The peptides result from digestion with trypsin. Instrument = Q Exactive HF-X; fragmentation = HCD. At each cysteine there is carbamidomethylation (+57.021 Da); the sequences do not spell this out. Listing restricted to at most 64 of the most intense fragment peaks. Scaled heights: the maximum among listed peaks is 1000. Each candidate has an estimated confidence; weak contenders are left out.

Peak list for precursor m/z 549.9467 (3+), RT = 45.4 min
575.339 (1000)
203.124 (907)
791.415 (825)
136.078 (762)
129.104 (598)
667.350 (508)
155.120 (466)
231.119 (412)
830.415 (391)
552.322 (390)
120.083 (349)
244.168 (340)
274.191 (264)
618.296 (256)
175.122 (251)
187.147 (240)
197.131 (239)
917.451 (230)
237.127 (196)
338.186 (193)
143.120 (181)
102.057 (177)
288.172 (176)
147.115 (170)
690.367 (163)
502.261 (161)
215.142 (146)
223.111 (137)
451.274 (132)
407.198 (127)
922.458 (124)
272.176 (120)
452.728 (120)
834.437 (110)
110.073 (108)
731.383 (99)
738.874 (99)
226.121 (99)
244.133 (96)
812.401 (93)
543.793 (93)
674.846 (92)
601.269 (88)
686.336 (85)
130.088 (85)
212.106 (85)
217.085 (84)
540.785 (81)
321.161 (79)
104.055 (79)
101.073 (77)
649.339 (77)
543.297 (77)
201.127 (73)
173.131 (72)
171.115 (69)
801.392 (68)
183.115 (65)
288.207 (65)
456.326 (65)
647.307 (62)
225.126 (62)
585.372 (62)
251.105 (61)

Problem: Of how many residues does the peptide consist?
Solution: Residues: 13.

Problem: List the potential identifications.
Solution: DKYPNLSYDTIYR
Assignment confidence: high, 99%

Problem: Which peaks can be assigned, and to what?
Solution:
immonium Y 136.078
y5 667.350
y6 830.415
y4 552.322
b5 618.296
y1 175.122
y7 917.451
y2 338.186
y3 451.274
b3 407.198
b6 731.383
b2-H2O 226.121
b2 244.133
y6-H2O 812.401
b5-NH3 601.269
y2-NH3 321.161
y5-H2O 649.339
b7-NH3 801.392
b11-NH3^2 647.307

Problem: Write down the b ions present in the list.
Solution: b2, b3, b5 and b6.